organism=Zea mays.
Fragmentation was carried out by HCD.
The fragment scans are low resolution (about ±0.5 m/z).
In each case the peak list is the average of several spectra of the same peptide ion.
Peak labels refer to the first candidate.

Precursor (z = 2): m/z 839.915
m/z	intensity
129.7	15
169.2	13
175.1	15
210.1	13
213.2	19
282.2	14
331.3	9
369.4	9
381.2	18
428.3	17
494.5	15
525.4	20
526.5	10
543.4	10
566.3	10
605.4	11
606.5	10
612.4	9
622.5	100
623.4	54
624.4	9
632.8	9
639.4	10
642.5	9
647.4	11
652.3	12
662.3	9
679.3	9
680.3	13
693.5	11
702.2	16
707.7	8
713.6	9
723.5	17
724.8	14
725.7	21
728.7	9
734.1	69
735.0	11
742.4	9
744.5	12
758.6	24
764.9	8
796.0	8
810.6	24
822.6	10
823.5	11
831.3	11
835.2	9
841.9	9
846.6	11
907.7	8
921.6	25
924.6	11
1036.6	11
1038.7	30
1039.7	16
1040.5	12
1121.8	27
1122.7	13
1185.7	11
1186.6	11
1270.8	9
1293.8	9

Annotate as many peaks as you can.
y1	175.1
b2	213.2
a3	282.2
y3	331.3
b4	381.2
y4	428.3
b5	494.5
y5	525.4
y6-NH3	605.4
y6	622.5
y6+i	623.4
y7	723.5
y14^2	734.1
y8	810.6
y9	924.6
y10	1038.7
y10+i	1039.7
y11	1185.7
y11+i	1186.6

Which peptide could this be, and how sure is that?
PDPALM[Oxidation]NNSTPPPGVR
Match probability: 99%

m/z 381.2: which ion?
Peak at m/z 381.2, assigned b4: the first 4 residues (PDPA), charge 1+.

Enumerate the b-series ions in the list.
b2, b4 and b5.